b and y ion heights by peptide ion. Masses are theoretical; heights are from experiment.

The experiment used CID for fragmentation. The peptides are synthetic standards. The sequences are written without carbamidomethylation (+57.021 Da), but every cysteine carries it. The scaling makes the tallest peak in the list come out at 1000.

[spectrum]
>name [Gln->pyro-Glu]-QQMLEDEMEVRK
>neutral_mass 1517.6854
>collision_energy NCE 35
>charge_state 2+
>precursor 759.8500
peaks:
240.098 ... 180 [b2]
303.214 ... 100 [y2]
371.138 ... 1000 [b3]
402.282 ... 340 [y3]
484.222 ... 270 [b4]
518.242 ... 130 [y8^2]
531.325 ... 210 [y4]
574.784 ... 190 [y9^2]
613.265 ... 310 [b5]
640.305 ... 190 [y10^2]
662.365 ... 370 [y5]
686.797 ... 100 [b11^2]
704.334 ... 30 [y11^2]
728.292 ... 300 [b6]
791.408 ... 930 [y6]
857.335 ... 100 [b7]
906.435 ... 910 [y7]
988.375 ... 60 [b8]
1035.478 ... 890 [y8]
1117.418 ... 50 [b9]
1148.562 ... 120 [y9]
1279.602 ... 40 [y10]
1372.587 ... 150 [b11]

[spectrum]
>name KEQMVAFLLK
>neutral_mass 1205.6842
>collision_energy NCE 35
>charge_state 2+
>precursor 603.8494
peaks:
258.145 ... 50 [b2]
260.197 ... 125 [y2]
373.281 ... 88 [y3]
386.203 ... 25 [b3]
417.713 ... 25 [b7^2]
474.255 ... 25 [b8^2]
517.244 ... 50 [b4]
520.349 ... 137 [y4]
530.797 ... 12 [b9^2]
591.386 ... 300 [y5]
616.312 ... 88 [b5]
687.349 ... 100 [b6]
690.455 ... 213 [y6]
821.495 ... 300 [y7]
834.418 ... 225 [b7]
947.502 ... 488 [b8]
949.554 ... 587 [y8]
1060.586 ... 462 [b9]
1078.597 ... 1000 [y9]

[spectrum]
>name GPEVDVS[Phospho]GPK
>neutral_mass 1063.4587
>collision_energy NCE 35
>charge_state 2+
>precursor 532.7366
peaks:
155.081 ... 60 [b2]
244.166 ... 70 [y2]
284.124 ... 530 [b3]
301.187 ... 180 [y3]
341.644 ... 20 [y6^2]
383.193 ... 370 [b4]
455.700 ... 140 [y8^2]
468.185 ... 330 [y4]
498.219 ... 220 [b5]
504.226 ... 210 [y9^2]
567.254 ... 200 [y5]
597.288 ... 190 [b6]
682.281 ... 1000 [y6]
781.349 ... 590 [y7]
821.308 ... 100 [b8]
910.392 ... 130 [y8]
918.360 ... 70 [b9]

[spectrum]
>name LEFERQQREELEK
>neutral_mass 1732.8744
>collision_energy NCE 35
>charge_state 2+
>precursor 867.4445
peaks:
544.286 ... 30 [b8^2]
608.807 ... 80 [b9^2]
647.325 ... 10 [y5]
673.328 ... 110 [b10^2]
675.346 ... 20 [b5]
729.870 ... 20 [b11^2]
746.381 ... 140 [y11^2]
794.392 ... 200 [b12^2]
803.405 ... 1000 [b6]
931.463 ... 20 [b7]
1087.564 ... 10 [b8]

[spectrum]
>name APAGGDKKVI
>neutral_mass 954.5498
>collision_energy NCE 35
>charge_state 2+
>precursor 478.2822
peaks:
169.097 ... 44 [b2]
231.170 ... 56 [y2]
240.134 ... 22 [b3]
330.208 ... 44 [y6^2]
354.177 ... 44 [b5]
359.265 ... 33 [y3]
363.201 ... 67 [b8^2]
394.237 ... 100 [y8^2]
412.735 ... 689 [b9^2]
442.764 ... 522 [y9^2]
469.204 ... 1000 [b6]
487.360 ... 89 [y4]
597.299 ... 33 [b7]
602.387 ... 22 [y5]
659.409 ... 33 [y6]
716.430 ... 56 [y7]
725.394 ... 167 [b8]
787.467 ... 122 [y8]
824.462 ... 33 [b9]
884.520 ... 11 [y9]

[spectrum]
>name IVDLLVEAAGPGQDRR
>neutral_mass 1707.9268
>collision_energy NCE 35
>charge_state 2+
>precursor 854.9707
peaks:
328.187 ... 50 [b3]
331.220 ... 290 [y2]
428.723 ... 20 [y8^2]
441.271 ... 60 [b4]
446.247 ... 10 [y3]
464.241 ... 80 [y9^2]
528.763 ... 20 [y10^2]
554.355 ... 70 [b5]
578.297 ... 20 [y11^2]
634.839 ... 20 [y12^2]
653.423 ... 60 [b6]
691.381 ... 1000 [y13^2]
728.380 ... 50 [y6]
748.894 ... 80 [y14^2]
767.915 ... 200 [b15^2]
782.466 ... 50 [b7]
785.401 ... 70 [y7]
798.429 ... 50 [y15^2]
924.540 ... 80 [b9]
927.476 ... 100 [y9]
981.562 ... 70 [b10]
1056.518 ... 20 [y10]
1263.694 ... 10 [b13]
1378.721 ... 50 [b14]
1534.822 ... 50 [b15]

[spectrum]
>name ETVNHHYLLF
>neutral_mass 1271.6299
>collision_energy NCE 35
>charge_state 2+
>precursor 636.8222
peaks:
279.170 ... 80 [y2]
392.254 ... 10 [y3]
441.199 ... 70 [b7^2]
444.209 ... 20 [b4]
472.243 ... 130 [y7^2]
497.741 ... 480 [b8^2]
521.777 ... 40 [y8^2]
554.283 ... 1000 [b9^2]
572.301 ... 40 [y9^2]
581.268 ... 40 [b5]
692.377 ... 20 [y5]
718.327 ... 50 [b6]
829.436 ... 20 [y6]
881.390 ... 50 [b7]
943.478 ... 30 [y7]
994.474 ... 130 [b8]
1107.558 ... 20 [b9]

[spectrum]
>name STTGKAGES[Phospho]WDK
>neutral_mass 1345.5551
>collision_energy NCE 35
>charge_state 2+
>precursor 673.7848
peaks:
262.140 ... 40 [y2]
347.156 ... 20 [b4]
436.663 ... 30 [y7^2]
448.219 ... 100 [y3]
475.251 ... 90 [b5]
500.710 ... 40 [y8^2]
529.221 ... 90 [y9^2]
543.219 ... 30 [b10^2]
546.288 ... 120 [b6]
579.745 ... 400 [y10^2]
600.732 ... 90 [b11^2]
603.310 ... 60 [b7]
615.217 ... 1000 [y4]
630.269 ... 90 [y11^2]
732.352 ... 130 [b8]
744.260 ... 20 [y5]
801.281 ... 150 [y6]
872.319 ... 170 [y7]
899.351 ... 10 [b9]
1000.414 ... 30 [y8]
1057.435 ... 60 [y9]
1085.430 ... 20 [b10]
1158.483 ... 40 [y10]
1200.457 ... 80 [b11]